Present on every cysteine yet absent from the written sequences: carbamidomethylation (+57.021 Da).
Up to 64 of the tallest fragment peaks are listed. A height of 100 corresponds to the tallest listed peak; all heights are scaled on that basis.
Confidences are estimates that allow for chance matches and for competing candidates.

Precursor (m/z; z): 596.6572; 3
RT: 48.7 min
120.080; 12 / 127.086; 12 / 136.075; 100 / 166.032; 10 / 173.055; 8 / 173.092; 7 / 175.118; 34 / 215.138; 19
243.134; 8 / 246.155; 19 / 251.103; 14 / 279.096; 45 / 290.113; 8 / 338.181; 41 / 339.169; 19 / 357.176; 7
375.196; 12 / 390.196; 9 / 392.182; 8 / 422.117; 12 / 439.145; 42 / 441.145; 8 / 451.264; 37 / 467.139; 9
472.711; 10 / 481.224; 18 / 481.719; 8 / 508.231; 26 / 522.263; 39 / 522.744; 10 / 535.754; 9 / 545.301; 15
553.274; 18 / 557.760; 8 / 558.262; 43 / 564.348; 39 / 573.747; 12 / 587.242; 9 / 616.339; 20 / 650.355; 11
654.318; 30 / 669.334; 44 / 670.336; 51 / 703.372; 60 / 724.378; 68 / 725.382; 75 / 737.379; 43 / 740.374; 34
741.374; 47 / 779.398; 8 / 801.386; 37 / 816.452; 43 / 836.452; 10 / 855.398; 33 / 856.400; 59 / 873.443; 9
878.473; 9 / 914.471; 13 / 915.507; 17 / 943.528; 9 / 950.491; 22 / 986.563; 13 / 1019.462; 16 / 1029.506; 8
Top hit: ATTASQAK[Carbamyl]AVLSAEQLR [probable]
Calculated monoisotopic mass: 1786.9537 Da
Precursor neutral mass: 1786.950 Da
Order not shown by the fragments: A1-T2, T3-K8, E14-L16
Fragment ions:
120.080; 12 (?) / 127.086; 12 (?) / 136.075; 100 (?) / 166.032; 10 (?) / 173.055; 8 (?) / 173.092; 7 (b2) / 175.118; 34 (y1) / 215.138; 19 (?)
243.134; 8 (?) / 246.155; 19 (?) / 251.103; 14 (?) / 279.096; 45 (?) / 290.113; 8 (?) / 338.181; 41 (?) / 339.169; 19 (?) / 357.176; 7 (?)
375.196; 12 (?) / 390.196; 9 (?) / 392.182; 8 (?) / 422.117; 12 (?) / 439.145; 42 (?) / 441.145; 8 (?) / 451.264; 37 (?) / 467.139; 9 (?)
472.711; 10 (?) / 481.224; 18 (?) / 481.719; 8 (?) / 508.231; 26 (?) / 522.263; 39 (?) / 522.744; 10 (?) / 535.754; 9 (?) / 545.301; 15 (y4)
553.274; 18 (?) / 557.760; 8 (?) / 558.262; 43 (?) / 564.348; 39 (?) / 573.747; 12 (?) / 587.242; 9 (?) / 616.339; 20 (y5) / 650.355; 11 (?)
654.318; 30 (?) / 669.334; 44 (?) / 670.336; 51 (?) / 703.372; 60 (y6) / 724.378; 68 (?) / 725.382; 75 (?) / 737.379; 43 (?) / 740.374; 34 (?)
741.374; 47 (?) / 779.398; 8 (?) / 801.386; 37 (?) / 816.452; 43 (y7) / 836.452; 10 (?) / 855.398; 33 (?) / 856.400; 59 (?) / 873.443; 9 (b9)
878.473; 9 (?) / 914.471; 13 (?) / 915.507; 17 (?) / 943.528; 9 (?) / 950.491; 22 (?) / 986.563; 13 (y9) / 1019.462; 16 (?) / 1029.506; 8 (?)

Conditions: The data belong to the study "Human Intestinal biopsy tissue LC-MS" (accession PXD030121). The sample derives from Homo sapiens. The proteins had been digested by trypsin. Instrument: Orbitrap Exploris 480; fragmentation: HCD.